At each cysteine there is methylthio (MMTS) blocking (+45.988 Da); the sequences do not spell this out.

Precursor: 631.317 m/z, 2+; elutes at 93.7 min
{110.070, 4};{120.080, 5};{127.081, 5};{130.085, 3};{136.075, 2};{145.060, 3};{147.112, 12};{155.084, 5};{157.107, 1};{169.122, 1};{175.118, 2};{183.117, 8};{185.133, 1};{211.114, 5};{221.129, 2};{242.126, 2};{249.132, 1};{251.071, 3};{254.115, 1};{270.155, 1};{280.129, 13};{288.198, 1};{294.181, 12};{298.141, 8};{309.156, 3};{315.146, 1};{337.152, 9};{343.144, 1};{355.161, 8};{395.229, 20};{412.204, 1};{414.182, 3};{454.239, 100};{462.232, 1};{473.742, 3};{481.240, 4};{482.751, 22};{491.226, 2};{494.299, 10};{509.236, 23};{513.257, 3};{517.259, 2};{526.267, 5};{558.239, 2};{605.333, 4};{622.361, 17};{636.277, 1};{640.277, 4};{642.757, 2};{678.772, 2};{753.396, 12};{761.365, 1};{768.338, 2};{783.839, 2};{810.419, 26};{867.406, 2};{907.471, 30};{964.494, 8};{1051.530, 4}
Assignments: Imm-F (120.080); y1-NH3 (130.085); internal SG (145.060); y1 (147.112); b3-H2O (280.129); y2 (294.181); b3 (298.141); b4-H2O (337.152); internal GPGM (343.144); b4 (355.161); y3 (395.229); internal PGMQ (414.182); y8²⁺ (454.239); y9-H2O²⁺ (473.742); a6 (481.240); y9²⁺ (482.751); b6-H2O (491.226); y4 (494.299); b6 (509.236); y10-H2O²⁺ (517.259); y10²⁺ (526.267); y5-NH3 (605.333); y5 (622.361); b7 (640.277); y6 (753.396); b8 (768.338); y7 (810.419); b9 (867.406); y8 (907.471); y9 (964.494); y10 (1051.530)
Peptide call: [Gln->pyro-Glu]-QVSGPGMQVTFK (very strong)
Modified residues: cyclisation to pyroglutamate on the N-terminus | Intensity explained: 85% | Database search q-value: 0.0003

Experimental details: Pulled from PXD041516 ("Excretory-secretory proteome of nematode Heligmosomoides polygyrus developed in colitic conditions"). Sample origin: Heligmosomoides polygyrus bakeri. The study compares the excretory-secretory proteins of Heligmosomoides polygyrus bakeri fourth-stage larvae, males and females, that developed in mice with dextran sulphate sodium-induced colitis or in untreated control mice. Larvae were collected six days after infection, cultured by sex, and their secreted proteins identified by LC-MS/MS. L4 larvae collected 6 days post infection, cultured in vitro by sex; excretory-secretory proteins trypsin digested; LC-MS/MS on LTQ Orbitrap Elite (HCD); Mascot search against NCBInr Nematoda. Sample details: material: excretory-secretory products; time: L4 stage (6 days post infection). For digestion, trypsin was used. Recorded on LTQ Orbitrap Elite.